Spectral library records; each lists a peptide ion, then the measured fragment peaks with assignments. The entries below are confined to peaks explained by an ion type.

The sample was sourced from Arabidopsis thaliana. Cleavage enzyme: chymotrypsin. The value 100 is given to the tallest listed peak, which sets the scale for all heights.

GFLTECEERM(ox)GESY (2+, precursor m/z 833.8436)
1. 269.111 <14%> y2
2. 318.179 <21%> b3
3. 391.233 <4%> a4
4. 401.216 <6%> b4-H2O
5. 419.228 <24%> b4
6. 447.191 <6%> internal-LTEC
7. 520.280 <6%> a5
8. 530.260 <23%> b5-H2O
9. 548.274 <14%> b5
10. 602.204 <4%> y5
11. 633.260 <10%> b6-H2O
12. 651.281 <9%> b6
13. 675.250 <11%> y11++
14. 734.301 <4%> b13-H2O++
15. 758.313 <21%> y6
16. 762.315 <4%> b7-H2O
17. 887.358 <17%> y7
18. 909.368 <5%> b8
19. 1016.398 <12%> y8
20. 1065.469 <5%> b9
21. 1119.409 <29%> y9
22. 1248.450 <28%> y10
23. 1349.500 <8%> y11
24. 1398.566 <62%> b12
25. 1421.602 <7%> b13-CH4SO
26. 1444.569 <13%> y12-H2O
27. 1462.585 <29%> y12
28. 1468.586 <7%> b13-NH3
29. 1485.602 <36%> b13
30. 1609.663 <5%> y13
31. 1666.673 <100%> precursor
Conf.: 99%

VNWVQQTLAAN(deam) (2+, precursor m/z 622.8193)
1. 276.118 <8%> y3
2. 301.128 <11%> internal-NW
3. 340.162 <10%> internal-QQT-H2O
4. 356.193 <11%> internal-VQQ
5. 358.175 <18%> internal-QQT
6. 372.206 <7%> a3
7. 383.169 <11%> b3-NH3
8. 400.198 <81%> b3
9. 490.249 <10%> y5
10. 499.266 <56%> b4
11. 542.274 <11%> internal-WVQQ
12. 610.300 <19%> b5-NH3
13. 618.315 <12%> y6
14. 627.325 <40%> b5
15. 727.389 <11%> a6
16. 728.356 <19%> y7-H2O
17. 746.364 <19%> y7
18. 755.382 <54%> b6
19. 838.425 <39%> b7-H2O
20. 856.429 <100%> b7
21. 951.511 <35%> b8-H2O
22. 969.519 <36%> b8
23. 1022.537 <11%> b9-H2O
24. 1040.551 <31%> b9
Conf.: 99%

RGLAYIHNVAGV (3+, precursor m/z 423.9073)
1. 398.253 <4%> b4
2. 406.235 <40%> b7++
3. 512.795 <7%> b9++
4. 533.322 <5%> a5
5. 544.293 <4%> b5-NH3
6. 548.800 <11%> y11-NH3++
7. 561.317 <9%> b5
8. 576.819 <5%> b11++
9. 646.406 <11%> a6
10. 674.399 <72%> b6
11. 811.462 <36%> b7
12. 925.502 <100%> b8
Conf.: 99%

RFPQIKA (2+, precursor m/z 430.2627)
1. 218.147 <2%> y2
2. 265.146 <1%> b4++
3. 276.182 <7%> a2
4. 287.150 <12%> b2-NH3
5. 304.180 <28%> b2
6. 339.201 <1%> internal-PQI
7. 401.222 <2%> b3
8. 486.273 <1%> internal-FPQI
9. 501.294 <41%> a4
10. 512.262 <6%> b4-NH3
11. 529.288 <94%> b4
12. 539.320 <2%> y5-NH3
13. 614.377 <100%> a5
14. 625.344 <3%> b5-NH3
15. 642.371 <37%> b5
16. 859.513 <15%> precursor
Conf.: 85%

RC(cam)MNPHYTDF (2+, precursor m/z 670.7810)
1. 448.180 <2%> b3
2. 521.719 <4%> b8-H2O++
3. 545.197 <3%> b4-NH3
4. 545.224 <4%> y4
5. 562.221 <21%> b4
6. 579.239 <2%> b9-H2O++
7. 579.721 <4%> b9-NH3++
8. 659.279 <2%> b5
9. 682.283 <4%> y5
10. 768.342 <19%> a6
11. 779.338 <7%> y6
12. 796.330 <34%> b6
13. 931.408 <4%> a7
14. 959.399 <2%> b7
15. 1032.450 <1%> a8
16. 1060.446 <17%> b8
17. 1175.473 <28%> b9
18. 1340.551 <100%> precursor
Conf.: 99%